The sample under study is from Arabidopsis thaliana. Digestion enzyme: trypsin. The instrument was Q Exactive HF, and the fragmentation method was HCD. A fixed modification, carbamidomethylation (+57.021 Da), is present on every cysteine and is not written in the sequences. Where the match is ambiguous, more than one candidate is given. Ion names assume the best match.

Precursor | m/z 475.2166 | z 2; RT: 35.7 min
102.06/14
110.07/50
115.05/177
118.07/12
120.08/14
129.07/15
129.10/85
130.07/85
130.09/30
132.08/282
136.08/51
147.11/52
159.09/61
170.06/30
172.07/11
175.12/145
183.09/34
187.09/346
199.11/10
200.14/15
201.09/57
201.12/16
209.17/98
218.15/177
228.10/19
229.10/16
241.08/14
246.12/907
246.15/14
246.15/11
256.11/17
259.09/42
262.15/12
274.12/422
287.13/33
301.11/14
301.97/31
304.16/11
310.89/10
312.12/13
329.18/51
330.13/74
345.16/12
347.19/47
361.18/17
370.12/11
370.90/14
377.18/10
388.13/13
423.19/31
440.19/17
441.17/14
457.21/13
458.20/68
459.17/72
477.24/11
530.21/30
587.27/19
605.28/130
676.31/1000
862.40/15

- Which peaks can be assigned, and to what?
  147.11 y1 +K; 218.15 y2 +A; 347.19 y3 +E; 605.28 y5 +EE; 676.31 y6 +A; 862.40 y7 +W; 274.12 b2 +SW; 345.16 b3 +A; 129.10 y1-H2O; 130.09 y1-NH3; 200.14 y2-H2O; 201.12 y2-NH3; 329.18 y3-H2O; 587.27 y5-H2O; 423.19 y7-NH3++; 256.11 b2-H2O; 246.12 a2; 201.09 internal AE; 241.08 internal EE-H2O; 259.09 internal EE; 312.12 internal AEE-H2O; 330.13 internal AEE; 370.12 internal EEE-H2O; 388.13 internal EEE; 459.17 internal AEEE; 102.06 E immonium; 159.09 W immonium

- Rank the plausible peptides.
  SWAEEEAK
Probability: 99%

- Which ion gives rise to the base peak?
  At m/z 676.31 the ion is y6, which denotes the last 6 residues (AEEEAK), charge 1+.